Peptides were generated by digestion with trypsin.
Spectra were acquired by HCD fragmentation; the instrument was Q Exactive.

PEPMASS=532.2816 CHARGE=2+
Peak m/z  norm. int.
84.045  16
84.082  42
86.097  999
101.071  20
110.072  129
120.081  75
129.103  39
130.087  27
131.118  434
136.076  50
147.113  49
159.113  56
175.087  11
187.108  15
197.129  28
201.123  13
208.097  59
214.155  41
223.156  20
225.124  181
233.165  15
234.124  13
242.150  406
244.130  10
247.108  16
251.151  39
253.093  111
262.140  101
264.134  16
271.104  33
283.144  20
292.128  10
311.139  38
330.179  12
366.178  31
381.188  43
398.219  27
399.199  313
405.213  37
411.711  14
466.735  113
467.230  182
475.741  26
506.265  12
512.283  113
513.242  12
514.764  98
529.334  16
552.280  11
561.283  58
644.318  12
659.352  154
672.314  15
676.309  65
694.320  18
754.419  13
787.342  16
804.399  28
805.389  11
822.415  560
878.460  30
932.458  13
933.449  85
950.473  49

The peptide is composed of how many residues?
Peptide length = 8 residues.

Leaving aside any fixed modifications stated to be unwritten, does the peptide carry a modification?
No modification to report.

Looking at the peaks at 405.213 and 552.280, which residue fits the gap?
A gap of 147.067 fits phenylalanine (F), residue mass 147.068.

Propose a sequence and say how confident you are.
1) LQYFIHDK [firm]

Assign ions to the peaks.
immonium L/I	86.10
y_6	822.42
b_2	242.15
y_3	399.20
y_7-NH3++	467.23
b_2-NH3	225.12
y_5	659.35
immonium H	110.07
y_4	512.28
y_7-H2O++	466.74
internal HD	253.09
y_2	262.14
y_7-NH3	933.45
immonium F	120.08
internal YFIH	561.28
immonium Y	136.08
y_7	950.47
y_1	147.11
y_3-H2O	381.19
immonium K-NH3	84.08
a_2	214.16
internal IH	251.15
y_1-H2O	129.10
internal YF	311.14
b_3	405.21
internal IHD	366.18
y_6-H2O	804.40
y_1-NH3	130.09
internal FIH	398.22
y_7++	475.74
internal IH-CO	223.16
internal YF-CO	283.14
immonium Q	101.07
internal QY-CO	264.13
immonium Q-NH3	84.05
y_6++	411.71
y_7-H2O	932.46
y_5++	330.18
internal FIHD	513.24
b_4	552.28
y_6-NH3	805.39
internal QY	292.13
y_2-H2O	244.13

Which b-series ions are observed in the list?
b2, b3 and b4.